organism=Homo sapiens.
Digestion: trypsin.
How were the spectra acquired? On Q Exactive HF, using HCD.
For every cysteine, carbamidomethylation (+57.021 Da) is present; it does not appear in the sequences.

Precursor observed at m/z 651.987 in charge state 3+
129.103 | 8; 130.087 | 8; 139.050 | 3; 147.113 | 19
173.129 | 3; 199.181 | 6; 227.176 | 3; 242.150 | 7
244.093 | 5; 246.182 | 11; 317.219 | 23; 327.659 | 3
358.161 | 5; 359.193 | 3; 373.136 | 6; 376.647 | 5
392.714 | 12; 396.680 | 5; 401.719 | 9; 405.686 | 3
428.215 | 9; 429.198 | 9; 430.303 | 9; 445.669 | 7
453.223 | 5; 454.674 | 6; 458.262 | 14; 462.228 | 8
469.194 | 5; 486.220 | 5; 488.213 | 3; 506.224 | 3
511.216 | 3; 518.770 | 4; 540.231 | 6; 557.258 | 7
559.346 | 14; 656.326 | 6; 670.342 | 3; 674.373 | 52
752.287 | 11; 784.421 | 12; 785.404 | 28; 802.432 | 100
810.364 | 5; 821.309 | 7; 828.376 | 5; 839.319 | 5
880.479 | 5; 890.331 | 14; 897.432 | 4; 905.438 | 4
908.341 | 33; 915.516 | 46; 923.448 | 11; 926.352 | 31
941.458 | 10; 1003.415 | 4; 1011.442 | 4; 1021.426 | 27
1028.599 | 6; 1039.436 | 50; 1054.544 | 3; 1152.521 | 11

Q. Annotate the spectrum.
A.
129.103 y1-H2O+
130.087 y1-NH3+
147.113 y1+
199.181 int LI-CO
227.176 int LI
242.150 int IQ
244.093 int QD
246.182 y2+
317.219 y3+
327.659 b6-H3PO4++
358.161 int DEI
359.193 b3+
373.136 int QDE
376.647 b6++
392.714 y7-H2O++
401.719 y7++
428.215 b4-H3PO4+
429.198 int DEIA
430.303 y4+
454.674 b8-H2O++
458.262 y8++
486.220 int IQDE
511.216 b9-H2O++
559.346 y5+
674.373 y6+
752.287 b6+
784.421 y7-H2O+
785.404 y7-NH3+
802.432 y7+
810.364 b14-H2O++
821.309 b7-H2O+
828.376 b8-H3PO4+
839.319 b7+
908.341 b8-H2O+
915.516 y8+
926.352 b8+
941.458 b9-H3PO4+
1011.442 a9+
1021.426 b9-H2O+
1028.599 y9+
1039.436 b9+
1054.544 b10-H3PO4+
1152.521 b10+

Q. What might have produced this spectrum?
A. KETS(ph)PESSLIQDEIAVK (confident, 98%)

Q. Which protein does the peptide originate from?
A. Microtubule-associated protein 2 (MAP2, P11137), residues 1152 to 1168.

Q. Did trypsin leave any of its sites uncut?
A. The enzyme failed to cut after K1, giving a count of 1.

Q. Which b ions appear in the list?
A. b3, b6, b7, b8, b9 and b10.

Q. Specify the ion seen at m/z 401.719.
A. The ion at m/z 401.719 is y7++, corresponding to the last 7 residues (QDEIAVK), charge 2+.